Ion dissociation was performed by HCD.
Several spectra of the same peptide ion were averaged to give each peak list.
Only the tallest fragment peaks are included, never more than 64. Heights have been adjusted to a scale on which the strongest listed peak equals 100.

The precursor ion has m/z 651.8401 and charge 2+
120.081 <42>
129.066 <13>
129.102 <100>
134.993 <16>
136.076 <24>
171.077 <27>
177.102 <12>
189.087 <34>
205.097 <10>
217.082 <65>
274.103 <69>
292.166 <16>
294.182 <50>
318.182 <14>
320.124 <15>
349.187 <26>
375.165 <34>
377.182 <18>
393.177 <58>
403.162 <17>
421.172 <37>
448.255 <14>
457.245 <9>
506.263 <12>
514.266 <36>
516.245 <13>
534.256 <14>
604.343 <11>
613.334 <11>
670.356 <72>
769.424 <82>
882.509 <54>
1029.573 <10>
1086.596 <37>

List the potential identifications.
TDGFIVGVGYKF 99%

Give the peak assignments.
120.08 [immonium F]; 136.08 [immonium Y]; 177.10 [int(GF-28)]; 189.09 [a_2]; 205.10 [int(GF)]; 217.08 [b_2]; 274.10 [b_3]; 292.17 [int(YK)]; 294.18 [y_2]; 318.18 [int(GFI)]; 320.12 [int(DGF)]; 349.19 [int(GYK)]; 377.18 [int(GVGY)]; 393.18 [a_4]; 403.16 [b_4-18]; 421.17 [b_4]; 448.26 [int(VGYK)]; 457.25 [y_3]; 506.26 [a_5]; 514.27 [y_4]; 516.25 [b_5-18]; 534.26 [b_5]; 613.33 [y_5]; 670.36 [y_6]; 769.42 [y_7]; 882.51 [y_8]; 1029.57 [y_9]; 1086.60 [y_10]

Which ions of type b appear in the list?
b2, b3, b4 and b5.